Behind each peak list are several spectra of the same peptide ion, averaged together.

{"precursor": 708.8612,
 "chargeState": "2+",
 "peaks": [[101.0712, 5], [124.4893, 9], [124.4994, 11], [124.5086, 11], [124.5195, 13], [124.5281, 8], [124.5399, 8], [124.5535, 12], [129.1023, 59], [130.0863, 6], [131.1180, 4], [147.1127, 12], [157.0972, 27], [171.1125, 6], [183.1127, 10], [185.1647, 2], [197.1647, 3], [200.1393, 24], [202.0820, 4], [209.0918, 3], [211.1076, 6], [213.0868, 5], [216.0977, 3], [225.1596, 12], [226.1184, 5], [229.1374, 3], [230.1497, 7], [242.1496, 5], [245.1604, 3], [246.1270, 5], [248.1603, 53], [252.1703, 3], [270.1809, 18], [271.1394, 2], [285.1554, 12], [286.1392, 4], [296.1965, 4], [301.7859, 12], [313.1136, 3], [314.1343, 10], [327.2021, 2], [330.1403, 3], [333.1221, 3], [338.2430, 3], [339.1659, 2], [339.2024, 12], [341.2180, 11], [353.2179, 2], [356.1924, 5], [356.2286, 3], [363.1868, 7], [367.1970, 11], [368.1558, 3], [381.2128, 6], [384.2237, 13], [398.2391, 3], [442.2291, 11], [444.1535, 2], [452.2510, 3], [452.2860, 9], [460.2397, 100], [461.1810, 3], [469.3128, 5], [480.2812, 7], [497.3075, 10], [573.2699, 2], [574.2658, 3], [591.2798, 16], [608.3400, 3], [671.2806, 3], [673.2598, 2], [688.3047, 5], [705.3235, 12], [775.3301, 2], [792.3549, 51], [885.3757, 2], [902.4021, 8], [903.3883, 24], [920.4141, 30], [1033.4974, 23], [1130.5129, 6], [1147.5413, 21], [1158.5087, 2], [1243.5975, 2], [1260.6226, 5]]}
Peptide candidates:
#1 GVLNLQSNMPDTK | 99%
Elemental formula: C59H101N17O21S; Theoretical neutral mass: 1415.7079 Da; Residues the ladder does not order: G1-V2
What each peak is:
ion	m/z
Q immonium	101.07
a2	129.10
y1-NH3	130.09
y1	147.11
b2	157.10
internal SN	202.08
internal PD	213.09
internal QS	216.10
y2-H2O	230.15
internal LQ	242.15
y2	248.16
b3-H2O	252.17
b3	270.18
internal PDT	314.13
internal VLN	327.20
internal QSN	330.14
internal SNM	333.12
internal LNL	341.22
internal NLQ	356.19
a4	356.23
y3	363.19
b4-NH3	367.20
b4	384.22
y4-H2O	442.23
y4	460.24
internal QSNM	461.18
a5	469.31
b5-NH3	480.28
b5	497.31
y5-H2O	573.27
y5	591.28
b6-NH3	608.34
y6	705.32
y7-NH3	775.33
y7	792.35
y8-H2O	902.40
y8-NH3	903.39
y8	920.41
y9	1033.50
y10-NH3	1130.51
y10	1147.54
y11-NH3	1243.60
y11	1260.62

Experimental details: Taxonomy: Escherichia coli. Fragmentation type: HCD.